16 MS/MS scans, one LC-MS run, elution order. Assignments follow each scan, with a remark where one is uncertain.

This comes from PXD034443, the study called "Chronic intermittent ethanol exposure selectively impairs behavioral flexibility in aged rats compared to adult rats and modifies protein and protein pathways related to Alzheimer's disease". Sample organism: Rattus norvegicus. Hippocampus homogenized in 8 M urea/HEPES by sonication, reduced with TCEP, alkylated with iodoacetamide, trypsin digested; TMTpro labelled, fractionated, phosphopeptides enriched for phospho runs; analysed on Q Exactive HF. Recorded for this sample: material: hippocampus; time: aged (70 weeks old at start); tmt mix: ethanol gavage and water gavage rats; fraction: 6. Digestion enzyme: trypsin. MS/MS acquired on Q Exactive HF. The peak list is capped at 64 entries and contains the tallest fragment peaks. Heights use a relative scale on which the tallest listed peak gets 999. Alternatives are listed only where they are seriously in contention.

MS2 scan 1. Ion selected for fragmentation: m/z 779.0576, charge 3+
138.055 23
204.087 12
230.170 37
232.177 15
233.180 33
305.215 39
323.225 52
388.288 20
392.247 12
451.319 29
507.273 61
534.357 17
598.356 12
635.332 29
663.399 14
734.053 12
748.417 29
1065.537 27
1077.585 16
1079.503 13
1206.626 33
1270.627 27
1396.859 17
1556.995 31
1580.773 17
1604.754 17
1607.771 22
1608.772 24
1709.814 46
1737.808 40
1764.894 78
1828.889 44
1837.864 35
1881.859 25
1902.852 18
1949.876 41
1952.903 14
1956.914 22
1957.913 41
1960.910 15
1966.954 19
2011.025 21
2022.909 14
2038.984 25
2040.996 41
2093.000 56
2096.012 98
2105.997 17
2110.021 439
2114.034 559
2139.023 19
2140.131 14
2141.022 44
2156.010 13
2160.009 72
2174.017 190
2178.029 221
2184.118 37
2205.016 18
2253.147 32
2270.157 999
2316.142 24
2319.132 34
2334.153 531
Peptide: [TMTpro]-SN[Deamidated]GALSTEEREEEM[Oxidation]K[TMTpro] (0.85); alternatively something else (0.15)
Backbone bonds with an ion: 8 of 14 | Observed mass: 2334.151 Da
Peak labels: 305.22 is tag ion; 392.25 is b1; 451.32 is y1; 507.27 is b2; 534.36 is y2-CH4SO; 598.36 is y2; 635.33 is b4; 663.40 is y3-CH4SO; 748.42 is b5; 1065.54 is b8; 1077.59 is y6-CH4SO; 1206.63 is y7-CH4SO; 1270.63 is y7; 1580.77 is a12; 1608.77 is b12; 1709.81 is a13; 1737.81 is b13; 1764.89 is y13-CH4SO; 1828.89 is y13

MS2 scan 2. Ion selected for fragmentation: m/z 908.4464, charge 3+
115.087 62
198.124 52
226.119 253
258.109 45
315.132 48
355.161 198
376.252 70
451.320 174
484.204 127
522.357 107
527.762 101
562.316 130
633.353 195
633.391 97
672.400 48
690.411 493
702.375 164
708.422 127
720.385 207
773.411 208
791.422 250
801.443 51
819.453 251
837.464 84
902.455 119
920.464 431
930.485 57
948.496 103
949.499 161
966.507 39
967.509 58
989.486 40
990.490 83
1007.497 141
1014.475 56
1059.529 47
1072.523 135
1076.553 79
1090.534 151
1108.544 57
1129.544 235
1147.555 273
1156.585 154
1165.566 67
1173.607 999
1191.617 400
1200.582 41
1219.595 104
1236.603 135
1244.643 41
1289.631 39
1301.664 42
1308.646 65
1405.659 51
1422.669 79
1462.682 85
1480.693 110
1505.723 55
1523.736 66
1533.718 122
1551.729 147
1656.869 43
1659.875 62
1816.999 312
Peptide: unidentified
Observed mass: 2722.317 Da

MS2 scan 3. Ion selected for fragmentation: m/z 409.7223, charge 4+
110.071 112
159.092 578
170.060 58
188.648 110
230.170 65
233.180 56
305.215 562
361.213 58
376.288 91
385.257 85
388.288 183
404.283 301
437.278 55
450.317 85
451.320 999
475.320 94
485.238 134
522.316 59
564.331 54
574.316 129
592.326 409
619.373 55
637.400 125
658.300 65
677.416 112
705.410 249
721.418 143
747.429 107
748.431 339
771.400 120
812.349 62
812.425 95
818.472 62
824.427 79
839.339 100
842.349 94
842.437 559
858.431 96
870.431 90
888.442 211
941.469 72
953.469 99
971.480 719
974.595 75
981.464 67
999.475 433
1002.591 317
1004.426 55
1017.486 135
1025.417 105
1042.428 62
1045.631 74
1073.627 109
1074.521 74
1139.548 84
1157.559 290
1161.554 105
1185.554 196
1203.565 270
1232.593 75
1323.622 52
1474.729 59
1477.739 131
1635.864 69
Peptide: [TMTpro]-VASGAAAEWK[TMTpro] + a calcium ion in place of two protons (+37.947 Da) (site open) (0.90)
Observed mass: 1634.860 Da
Peak labels: 159.09 is W immonium; 305.22 is tag ion; 376.29 is a1; 404.28 is b1; 451.32 is y1; 475.32 is b2; 619.37 is b4; 637.40 is y2; 971.48 is a8; 981.46 is b8-H2O; 999.48 is b8; 1074.52 is y7; 1157.56 is a9; 1161.55 is y8; 1185.55 is b9; 1232.59 is y9; 1635.86 is p

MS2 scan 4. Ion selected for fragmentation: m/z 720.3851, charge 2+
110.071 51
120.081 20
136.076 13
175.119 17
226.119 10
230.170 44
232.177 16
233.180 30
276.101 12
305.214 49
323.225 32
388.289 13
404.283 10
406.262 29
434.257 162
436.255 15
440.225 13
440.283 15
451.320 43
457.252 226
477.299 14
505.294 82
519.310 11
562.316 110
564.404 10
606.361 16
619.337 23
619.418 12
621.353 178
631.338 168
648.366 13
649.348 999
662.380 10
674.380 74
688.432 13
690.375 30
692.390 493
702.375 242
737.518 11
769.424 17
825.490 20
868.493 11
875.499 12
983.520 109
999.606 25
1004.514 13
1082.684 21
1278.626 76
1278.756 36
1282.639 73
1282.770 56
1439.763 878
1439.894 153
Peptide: [TMTpro]-MGLYVDPQGR (0.80); alternatively something else (0.20)
Observed mass: 1438.756 Da
Peak labels: 136.08 is Y immonium; 175.12 is y1; 305.21 is tag ion; 436.26 is b1; 440.23 is y4-NH3; 457.25 is y4; 606.36 is b3; 769.42 is b4; 868.49 is b5; 983.52 is b6; 1004.51 is y9; 1439.76 is p

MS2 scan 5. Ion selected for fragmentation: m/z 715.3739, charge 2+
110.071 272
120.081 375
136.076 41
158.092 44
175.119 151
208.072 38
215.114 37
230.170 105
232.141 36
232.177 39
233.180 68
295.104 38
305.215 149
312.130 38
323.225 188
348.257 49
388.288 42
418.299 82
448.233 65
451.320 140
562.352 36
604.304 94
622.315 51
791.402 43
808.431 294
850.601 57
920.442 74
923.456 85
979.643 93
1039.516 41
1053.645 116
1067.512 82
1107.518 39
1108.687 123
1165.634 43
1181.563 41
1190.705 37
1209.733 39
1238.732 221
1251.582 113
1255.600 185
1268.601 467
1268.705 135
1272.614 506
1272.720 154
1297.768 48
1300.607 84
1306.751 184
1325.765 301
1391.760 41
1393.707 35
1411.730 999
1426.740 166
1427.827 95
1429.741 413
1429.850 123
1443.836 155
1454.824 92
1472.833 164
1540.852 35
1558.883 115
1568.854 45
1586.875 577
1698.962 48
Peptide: [TMTpro]-W[Oxidation]DQSTFIGR (0.35); alternatively [TMTpro]-W[Oxidation]DQSTFLGR (0.35); alternatively something else (0.30)
The I/L forms fit the peaks equally well.
Observed mass: 1428.733 Da
Peak labels (best match): 120.08 is F immonium; 158.09 is y1-NH3; 175.12 is y1; 215.11 is y2-NH3; 232.14 is y2; 305.22 is tag ion; 604.30 is b2-H2O; 622.32 is b2; 791.40 is y7-NH3; 808.43 is y7; 920.44 is b5-H2O; 923.46 is y8; 1067.51 is b6-H2O; 1429.74 is p

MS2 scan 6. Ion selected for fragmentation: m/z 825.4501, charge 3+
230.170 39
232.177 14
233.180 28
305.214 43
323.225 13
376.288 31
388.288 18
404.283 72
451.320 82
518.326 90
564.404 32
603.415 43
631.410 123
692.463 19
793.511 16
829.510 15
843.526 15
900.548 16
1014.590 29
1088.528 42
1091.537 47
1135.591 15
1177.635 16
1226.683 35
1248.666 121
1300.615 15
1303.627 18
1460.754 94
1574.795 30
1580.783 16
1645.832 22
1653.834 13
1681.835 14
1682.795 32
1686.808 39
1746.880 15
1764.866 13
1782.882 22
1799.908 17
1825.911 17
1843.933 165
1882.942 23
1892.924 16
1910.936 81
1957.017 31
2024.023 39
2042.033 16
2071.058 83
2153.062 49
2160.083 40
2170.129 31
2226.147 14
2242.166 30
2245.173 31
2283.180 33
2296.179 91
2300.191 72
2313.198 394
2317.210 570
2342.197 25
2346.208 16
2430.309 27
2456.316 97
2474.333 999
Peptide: unidentified
Observed mass: 2473.328 Da

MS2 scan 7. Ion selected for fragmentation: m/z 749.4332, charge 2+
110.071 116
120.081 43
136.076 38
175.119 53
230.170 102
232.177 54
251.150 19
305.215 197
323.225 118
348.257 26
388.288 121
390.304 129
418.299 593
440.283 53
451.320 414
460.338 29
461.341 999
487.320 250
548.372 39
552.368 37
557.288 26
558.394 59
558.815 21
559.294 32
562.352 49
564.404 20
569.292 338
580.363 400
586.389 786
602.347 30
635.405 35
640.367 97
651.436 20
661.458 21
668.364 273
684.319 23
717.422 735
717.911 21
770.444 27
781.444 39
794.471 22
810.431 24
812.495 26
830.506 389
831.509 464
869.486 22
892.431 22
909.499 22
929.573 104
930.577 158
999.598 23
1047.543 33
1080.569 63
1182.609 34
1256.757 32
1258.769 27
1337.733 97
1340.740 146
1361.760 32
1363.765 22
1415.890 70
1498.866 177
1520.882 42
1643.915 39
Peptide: [TMTpro]-LC[Trioxidation]VLHEK[TMTpro] (0.90)
Backbone bonds with an ion: 6 of 6 | Observed mass: 1496.852 Da
Peak labels: 110.07 is H immonium; 251.15 is internal LH; 305.22 is tag ion; 390.30 is a1; 418.30 is b1; 451.32 is y1; 562.35 is y2-H2O; 569.29 is b2; 580.36 is y2; 640.37 is a3; 668.36 is b3; 717.42 is y3; 781.44 is b4; 812.50 is y4-H2O; 830.51 is y4; 929.57 is y5; 1047.54 is b6; 1080.57 is y6

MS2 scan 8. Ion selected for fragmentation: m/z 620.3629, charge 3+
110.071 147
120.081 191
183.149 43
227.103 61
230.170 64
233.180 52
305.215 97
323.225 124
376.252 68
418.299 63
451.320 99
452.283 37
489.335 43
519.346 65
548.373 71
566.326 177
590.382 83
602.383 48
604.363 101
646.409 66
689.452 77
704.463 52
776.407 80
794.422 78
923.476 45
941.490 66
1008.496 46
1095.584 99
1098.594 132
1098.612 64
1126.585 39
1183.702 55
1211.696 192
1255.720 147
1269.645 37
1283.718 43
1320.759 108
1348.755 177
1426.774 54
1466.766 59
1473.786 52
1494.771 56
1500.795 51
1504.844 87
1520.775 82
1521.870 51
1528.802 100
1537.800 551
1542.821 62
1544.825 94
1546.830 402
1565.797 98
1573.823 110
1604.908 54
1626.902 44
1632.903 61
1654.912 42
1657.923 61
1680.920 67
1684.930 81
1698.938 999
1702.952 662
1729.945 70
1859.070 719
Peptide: unknown
Observed mass: 1858.067 Da

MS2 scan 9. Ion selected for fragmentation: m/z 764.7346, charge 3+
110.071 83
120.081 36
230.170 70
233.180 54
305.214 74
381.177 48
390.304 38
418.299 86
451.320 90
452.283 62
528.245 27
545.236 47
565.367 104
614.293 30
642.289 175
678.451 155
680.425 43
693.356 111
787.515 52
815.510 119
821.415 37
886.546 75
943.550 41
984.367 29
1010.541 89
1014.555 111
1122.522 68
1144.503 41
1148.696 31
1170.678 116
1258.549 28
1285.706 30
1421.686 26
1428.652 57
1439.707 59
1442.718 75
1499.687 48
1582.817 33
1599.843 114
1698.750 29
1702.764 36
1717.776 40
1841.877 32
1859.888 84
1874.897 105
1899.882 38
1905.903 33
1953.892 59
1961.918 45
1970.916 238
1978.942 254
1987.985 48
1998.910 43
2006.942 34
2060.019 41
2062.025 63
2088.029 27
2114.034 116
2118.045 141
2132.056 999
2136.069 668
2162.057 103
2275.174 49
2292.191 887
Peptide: [TMTpro]-IC[Carbamidomethyl]DQWDNLGALTQK[TMTpro] with a sodium ion in place of a proton (+21.982 Da) (unlocalised) (0.40); alternatively something else (0.60)
Observed mass: 2291.182 Da
Peak labels: 305.21 is tag ion; 390.30 is a1; 418.30 is b1; 451.32 is y1; 452.28 is y6-H2O²⁺; 680.43 is y3; 693.36 is b3; 821.42 is b4; 1144.50 is b6; 1148.70 is y8; 1258.55 is b7; 1285.71 is y9; 1428.65 is b9; 1499.69 is b10; 1582.82 is y11-NH3; 1599.84 is y11; 1841.88 is b13; 1874.90 is y13; 2292.19 is p

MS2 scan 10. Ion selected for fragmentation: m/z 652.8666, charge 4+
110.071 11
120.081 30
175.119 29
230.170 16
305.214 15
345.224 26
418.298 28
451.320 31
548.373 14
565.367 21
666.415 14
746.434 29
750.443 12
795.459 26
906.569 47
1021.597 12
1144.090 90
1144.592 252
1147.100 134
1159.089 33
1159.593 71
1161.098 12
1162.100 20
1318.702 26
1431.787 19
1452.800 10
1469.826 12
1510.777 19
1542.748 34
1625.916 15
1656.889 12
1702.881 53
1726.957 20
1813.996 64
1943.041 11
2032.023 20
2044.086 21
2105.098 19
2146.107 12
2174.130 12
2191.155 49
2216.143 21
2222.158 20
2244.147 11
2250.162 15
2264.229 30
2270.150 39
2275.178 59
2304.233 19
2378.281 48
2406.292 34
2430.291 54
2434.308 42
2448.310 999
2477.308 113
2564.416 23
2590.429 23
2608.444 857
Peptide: [TMTpro]-LFTESTGVLALEDK[TMTpro]ELGR with a sodium ion in place of a proton (+21.982 Da); the site is not settled (0.90)
Observed mass: 2607.437 Da
Peak labels: 120.08 is F immonium; 175.12 is y1; 305.21 is tag ion; 345.22 is y3; 418.30 is b1; 565.37 is b2; 666.42 is b3; 795.46 is b4; 906.57 is y5; 1021.60 is y6; 1452.80 is y10-NH3; 1469.83 is y10; 1625.92 is y12; 1702.88 is b13; 1726.96 is y13; 1814.00 is y14; 1943.04 is y15; 2044.09 is y16; 2174.13 is y17-NH3; 2191.16 is y17; 2264.23 is b15; 2608.44 is p

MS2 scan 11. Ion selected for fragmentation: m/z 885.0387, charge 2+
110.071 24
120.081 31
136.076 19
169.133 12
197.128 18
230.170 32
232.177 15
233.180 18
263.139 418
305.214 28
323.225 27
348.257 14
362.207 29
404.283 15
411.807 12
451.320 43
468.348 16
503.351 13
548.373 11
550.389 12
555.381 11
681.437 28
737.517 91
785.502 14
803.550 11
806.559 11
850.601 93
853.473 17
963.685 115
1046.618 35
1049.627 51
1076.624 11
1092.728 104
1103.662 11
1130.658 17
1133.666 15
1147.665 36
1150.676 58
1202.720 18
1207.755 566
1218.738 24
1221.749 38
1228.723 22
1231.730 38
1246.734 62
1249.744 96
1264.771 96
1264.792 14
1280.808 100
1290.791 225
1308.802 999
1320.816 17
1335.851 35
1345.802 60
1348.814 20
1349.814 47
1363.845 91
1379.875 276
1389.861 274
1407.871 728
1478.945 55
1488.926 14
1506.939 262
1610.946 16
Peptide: [TMTpro]-K[TMTpro]IIEDTVVPF (0.99)
Backbone bonds with an ion: 8 of 9 | Observed mass: 1768.063 Da | Cleavage: one end was not made by the enzyme
Peak labels: 120.08 is F immonium; 169.13 is internal VP-CO; 197.13 is internal VP; 263.14 is y2; 305.21 is tag ion; 362.21 is y3; 737.52 is b1; 850.60 is b2; 963.69 is b3; 1092.73 is b4; 1207.76 is b5; 1280.81 is a6; 1290.79 is b6-H2O; 1308.80 is b6; 1379.88 is a7; 1389.86 is b7-H2O; 1407.87 is b7; 1478.95 is a8; 1488.93 is b8-H2O; 1506.94 is b8

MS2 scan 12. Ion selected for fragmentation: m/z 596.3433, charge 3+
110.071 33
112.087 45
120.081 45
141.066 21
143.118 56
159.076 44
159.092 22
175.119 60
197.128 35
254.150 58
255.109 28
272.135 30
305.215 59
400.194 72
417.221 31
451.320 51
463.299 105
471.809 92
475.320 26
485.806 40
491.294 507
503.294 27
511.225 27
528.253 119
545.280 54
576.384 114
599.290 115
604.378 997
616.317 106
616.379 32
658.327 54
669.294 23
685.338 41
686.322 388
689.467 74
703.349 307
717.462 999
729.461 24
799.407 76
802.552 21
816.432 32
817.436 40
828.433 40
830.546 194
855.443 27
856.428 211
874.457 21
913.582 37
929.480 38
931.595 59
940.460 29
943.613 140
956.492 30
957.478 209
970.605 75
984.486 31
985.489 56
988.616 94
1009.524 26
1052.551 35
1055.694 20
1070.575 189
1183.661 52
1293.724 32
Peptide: unassigned
Observed mass: 1786.008 Da

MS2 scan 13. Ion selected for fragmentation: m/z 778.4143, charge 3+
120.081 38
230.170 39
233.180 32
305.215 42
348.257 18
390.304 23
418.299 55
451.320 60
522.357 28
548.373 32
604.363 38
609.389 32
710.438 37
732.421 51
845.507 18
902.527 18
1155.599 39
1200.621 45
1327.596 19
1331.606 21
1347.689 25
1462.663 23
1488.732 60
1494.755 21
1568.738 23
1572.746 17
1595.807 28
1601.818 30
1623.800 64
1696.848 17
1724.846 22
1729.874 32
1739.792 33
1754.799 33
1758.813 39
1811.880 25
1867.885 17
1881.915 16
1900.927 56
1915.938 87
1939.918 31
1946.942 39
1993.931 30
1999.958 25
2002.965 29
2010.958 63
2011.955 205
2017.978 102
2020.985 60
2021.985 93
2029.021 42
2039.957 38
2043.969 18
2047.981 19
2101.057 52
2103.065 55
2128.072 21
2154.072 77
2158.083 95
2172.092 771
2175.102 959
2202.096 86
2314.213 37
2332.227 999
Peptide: [TMTpro]-LGEQLGFEFFETSAK[TMTpro] with a sodium ion in place of a proton (+21.982 Da); the site is not settled (0.90)
Observed mass: 2332.221 Da
Peak labels: 120.08 is F immonium; 305.22 is tag ion; 390.30 is a1; 418.30 is b1; 451.32 is y1; 522.36 is y2; 604.36 is b3; 609.39 is y3; 710.44 is y4; 732.42 is b4; 845.51 is b5; 902.53 is b6; 1200.62 is b8; 1347.69 is b9; 1488.73 is y10; 1494.76 is b10; 1595.81 is a11; 1601.82 is y11; 1623.80 is b11; 1696.85 is a12; 1724.85 is b12; 1729.87 is y12; 1811.88 is b13; 1915.94 is y14

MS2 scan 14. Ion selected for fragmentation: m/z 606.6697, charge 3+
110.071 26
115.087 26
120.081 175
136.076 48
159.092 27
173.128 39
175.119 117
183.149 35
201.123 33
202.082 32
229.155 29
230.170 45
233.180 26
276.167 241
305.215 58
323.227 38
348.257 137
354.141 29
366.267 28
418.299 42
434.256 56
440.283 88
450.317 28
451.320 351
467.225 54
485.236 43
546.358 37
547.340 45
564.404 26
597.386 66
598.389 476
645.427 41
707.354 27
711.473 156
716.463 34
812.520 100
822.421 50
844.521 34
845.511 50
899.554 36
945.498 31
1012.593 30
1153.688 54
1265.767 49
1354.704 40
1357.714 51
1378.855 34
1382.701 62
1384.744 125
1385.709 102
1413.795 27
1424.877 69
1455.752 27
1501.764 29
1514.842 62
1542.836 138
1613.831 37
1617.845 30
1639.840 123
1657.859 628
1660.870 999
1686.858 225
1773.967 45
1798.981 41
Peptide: [TMTpro]-ELFQELLTLETR plus a sodium ion in place of a proton (+21.982 Da), site not determined (0.90)
Observed mass: 1816.987 Da
Peak labels: 120.08 is F immonium; 175.12 is y1; 276.17 is y2; 305.22 is tag ion; 434.26 is b1; 547.34 is b2; 845.51 is y7; 1384.74 is y11; 1413.80 is b9; 1514.84 is a10; 1542.84 is b10

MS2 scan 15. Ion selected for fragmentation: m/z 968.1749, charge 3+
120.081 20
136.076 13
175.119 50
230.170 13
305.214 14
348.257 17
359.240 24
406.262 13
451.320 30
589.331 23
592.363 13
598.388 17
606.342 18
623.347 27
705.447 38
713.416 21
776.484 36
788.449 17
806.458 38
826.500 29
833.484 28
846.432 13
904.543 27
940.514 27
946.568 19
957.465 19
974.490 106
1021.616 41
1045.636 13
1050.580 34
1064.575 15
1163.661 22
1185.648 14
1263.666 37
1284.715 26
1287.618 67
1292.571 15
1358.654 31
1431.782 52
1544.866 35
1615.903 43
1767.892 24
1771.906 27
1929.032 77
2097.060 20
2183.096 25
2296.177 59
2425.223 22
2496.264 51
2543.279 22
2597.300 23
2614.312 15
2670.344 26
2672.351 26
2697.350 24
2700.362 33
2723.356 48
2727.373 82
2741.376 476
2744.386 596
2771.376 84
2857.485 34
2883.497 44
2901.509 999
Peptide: unknown
Observed mass: 2901.503 Da

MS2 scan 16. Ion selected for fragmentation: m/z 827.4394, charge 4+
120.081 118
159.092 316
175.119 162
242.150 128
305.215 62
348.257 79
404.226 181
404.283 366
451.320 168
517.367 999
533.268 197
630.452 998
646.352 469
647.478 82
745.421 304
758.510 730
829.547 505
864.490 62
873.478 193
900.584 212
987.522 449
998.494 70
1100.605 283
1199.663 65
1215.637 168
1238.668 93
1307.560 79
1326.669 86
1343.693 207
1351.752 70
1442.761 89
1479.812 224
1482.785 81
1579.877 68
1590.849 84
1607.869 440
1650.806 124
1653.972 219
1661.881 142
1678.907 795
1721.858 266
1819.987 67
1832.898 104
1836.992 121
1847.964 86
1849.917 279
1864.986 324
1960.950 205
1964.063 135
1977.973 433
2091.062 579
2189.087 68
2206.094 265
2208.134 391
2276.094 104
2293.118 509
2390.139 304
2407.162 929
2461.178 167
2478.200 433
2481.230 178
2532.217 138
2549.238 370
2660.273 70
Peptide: [TMTpro]-VILQAANSDIQQAWVQDINQVLETQR with a sodium ion in place of a proton (+21.982 Da) (unlocalised) (0.90)
Observed mass: 3305.728 Da
Peak labels: 159.09 is W immonium; 175.12 is y1; 242.15 is internal LQ; 305.22 is tag ion; 404.23 is y3; 404.28 is b1; 517.37 is b2; 533.27 is y4; 630.45 is b3; 646.35 is y5; 745.42 is y6; 758.51 is b4; 829.55 is b5; 873.48 is y7; 900.58 is b6; 987.52 is y8; 1100.61 is y9; 1215.64 is y10; 1238.67 is b9; 1326.67 is y11-NH3; 1343.69 is y11; 1351.75 is b10; 1442.76 is y12; 1479.81 is b11; 1579.88 is a12; 1590.85 is b12-NH3; 1607.87 is b12; 1661.88 is b13-NH3; 1678.91 is b13; 1836.99 is a14; 1847.96 is b14-NH3; 1864.99 is b14; 1964.06 is b15; 2206.09 is y18; 2276.09 is y19-NH3; 2293.12 is y19; 2390.14 is y20-NH3; 2407.16 is y20; 2461.18 is y21-NH3; 2478.20 is y21; 2532.22 is y22-NH3; 2549.24 is y22; 2660.27 is y23-NH3